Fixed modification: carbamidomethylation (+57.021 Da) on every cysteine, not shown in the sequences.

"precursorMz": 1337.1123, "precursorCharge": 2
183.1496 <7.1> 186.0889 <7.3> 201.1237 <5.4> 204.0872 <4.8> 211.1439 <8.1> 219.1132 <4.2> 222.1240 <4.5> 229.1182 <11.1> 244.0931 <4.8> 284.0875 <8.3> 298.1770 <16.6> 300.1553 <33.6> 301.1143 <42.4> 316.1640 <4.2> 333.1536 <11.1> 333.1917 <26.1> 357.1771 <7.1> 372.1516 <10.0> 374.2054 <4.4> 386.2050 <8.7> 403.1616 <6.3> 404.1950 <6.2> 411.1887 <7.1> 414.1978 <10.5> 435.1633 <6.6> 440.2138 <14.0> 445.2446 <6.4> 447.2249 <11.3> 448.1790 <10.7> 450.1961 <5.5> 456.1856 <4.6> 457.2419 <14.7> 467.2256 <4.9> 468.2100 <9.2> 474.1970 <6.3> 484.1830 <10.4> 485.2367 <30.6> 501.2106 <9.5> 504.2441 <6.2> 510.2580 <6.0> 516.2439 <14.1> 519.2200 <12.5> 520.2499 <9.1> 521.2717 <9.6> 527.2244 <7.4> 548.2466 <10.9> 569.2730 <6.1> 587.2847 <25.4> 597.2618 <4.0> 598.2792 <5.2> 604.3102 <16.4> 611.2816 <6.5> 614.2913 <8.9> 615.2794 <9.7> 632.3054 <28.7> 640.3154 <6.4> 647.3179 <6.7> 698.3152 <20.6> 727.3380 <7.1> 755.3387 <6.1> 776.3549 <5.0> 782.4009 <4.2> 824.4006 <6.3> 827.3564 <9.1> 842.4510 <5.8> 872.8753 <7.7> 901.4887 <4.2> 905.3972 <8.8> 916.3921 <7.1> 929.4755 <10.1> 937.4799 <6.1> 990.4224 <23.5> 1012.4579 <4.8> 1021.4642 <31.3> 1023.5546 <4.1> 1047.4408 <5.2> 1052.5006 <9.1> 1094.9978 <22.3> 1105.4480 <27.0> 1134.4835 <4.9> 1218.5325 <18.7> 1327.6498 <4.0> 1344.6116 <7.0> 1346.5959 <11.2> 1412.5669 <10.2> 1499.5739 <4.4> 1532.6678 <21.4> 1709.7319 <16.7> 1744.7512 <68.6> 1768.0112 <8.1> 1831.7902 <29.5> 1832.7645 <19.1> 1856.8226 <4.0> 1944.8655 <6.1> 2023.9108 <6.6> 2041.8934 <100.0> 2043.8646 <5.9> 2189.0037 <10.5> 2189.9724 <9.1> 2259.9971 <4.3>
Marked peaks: y2 (333.1917); y4 (611.2816); y5 (698.3152); y6 (827.3564); y7 (990.4224); y8 (1105.4480); y9 (1218.5325); y10 (1346.5959); y11 (1532.6678); y13 (1744.7512); y13²⁺ (872.8753); y14 (1831.7902); y14²⁺ (916.3921); y15 (1944.8655); y16²⁺ (1021.4642); y17 (2189.0037); y17²⁺ (1094.9978); y18 (2259.9971); b2 (186.0889); b3 (301.1143); b4 (414.1978); b5 (485.2367); b6 (632.3054); b8 (842.4510); b9 (929.4755); b12 (1327.6498); y2-NH3 (316.1640); y16-H2O (2023.9108); y16-H2O²⁺ (1012.4579); b3-NH3 (284.0875); b5-H2O (467.2256); b5-NH3 (468.2100); b6-H2O (614.2913); b6-NH3 (615.2794); a4 (386.2050); a5 (457.2419); a6 (604.3102); PL-CO internal (183.1496); LS internal (201.1237); PL internal (211.1439); AF internal (219.1132); DL internal (229.1182); QD internal (244.0931); PLS internal (298.1770); DLA internal (300.1553); QDL internal (357.1771); FPLS internal (445.2446); DLAF internal (447.2249); PLSPD internal (510.2580); PDWQ internal (527.2244); PDWQID internal (755.3387)
Suggested sequence: GQDLAFPLSPDWQIDYESYDWK
Match confidence: confident
Alternative assignments: none
PTMs: none
Monoisotopic mass: 2672.2071 Da
Bond coverage: 17 of 21
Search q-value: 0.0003
Source protein: Elongation factor 1-gamma (PSYICH_LOCUS10838, A0A9P0D676)
Residues: 371-392
Protein's organism: Psylliodes chrysocephalus
Measured neutral mass: 2672.210 Da
Stretches of unproven order: G1-Q2, P10-D11, Y19-D20, W21-K22

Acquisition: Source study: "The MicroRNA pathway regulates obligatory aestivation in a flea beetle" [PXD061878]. Organism(s): Psylliodes chrysocephalus. Sample conditions: material: whole body, adult females (pool of 4). enzyme=trypsin. MS2 spectra: HCD, acquired on Q Exactive.